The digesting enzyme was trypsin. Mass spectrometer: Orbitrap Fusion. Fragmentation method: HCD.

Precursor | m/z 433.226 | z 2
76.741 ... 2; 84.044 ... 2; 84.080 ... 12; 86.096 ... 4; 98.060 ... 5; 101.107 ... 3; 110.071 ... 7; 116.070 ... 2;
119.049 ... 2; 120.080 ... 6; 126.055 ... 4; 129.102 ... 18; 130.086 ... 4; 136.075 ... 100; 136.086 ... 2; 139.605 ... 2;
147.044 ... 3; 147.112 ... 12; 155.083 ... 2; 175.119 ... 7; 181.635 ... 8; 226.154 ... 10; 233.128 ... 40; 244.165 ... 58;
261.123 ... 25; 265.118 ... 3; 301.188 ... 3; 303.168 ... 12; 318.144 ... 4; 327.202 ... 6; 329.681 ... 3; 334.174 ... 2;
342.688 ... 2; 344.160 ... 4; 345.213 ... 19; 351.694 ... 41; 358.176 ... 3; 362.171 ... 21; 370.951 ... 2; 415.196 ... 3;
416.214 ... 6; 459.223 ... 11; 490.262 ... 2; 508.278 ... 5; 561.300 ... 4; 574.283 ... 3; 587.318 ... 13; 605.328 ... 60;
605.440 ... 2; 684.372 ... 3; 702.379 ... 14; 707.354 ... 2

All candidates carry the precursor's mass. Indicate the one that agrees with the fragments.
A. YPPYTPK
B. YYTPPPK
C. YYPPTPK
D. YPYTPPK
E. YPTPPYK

A - YPPYTPK. Matched ions (b and y): 10 for A, 4 for B, 5 for C, 7 for D and 8 for E.

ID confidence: almost certain, 99%
Fragment ions:
* 84.08 = immonium K-NH3
* 101.11 = immonium K
* 129.10 = y1-H2O
* 130.09 = y1-NH3
* 136.08 = immonium Y
* 147.11 = y1
* 226.15 = y2-H2O
* 233.13 = a2
* 244.17 = y2
* 261.12 = b2
* 265.12 = internal YT
* 303.17 = y5(2+)
* 327.20 = y3-H2O
* 342.69 = y6-H2O(2+)
* 344.16 = internal PYT-H2O
* 345.21 = y3
* 351.69 = y6(2+)
* 358.18 = b3
* 362.17 = internal PYT
* 459.22 = internal PPYT
* 490.26 = y4-H2O
* 508.28 = y4
* 587.32 = y5-H2O
* 605.33 = y5
* 684.37 = y6-H2O
* 702.38 = y6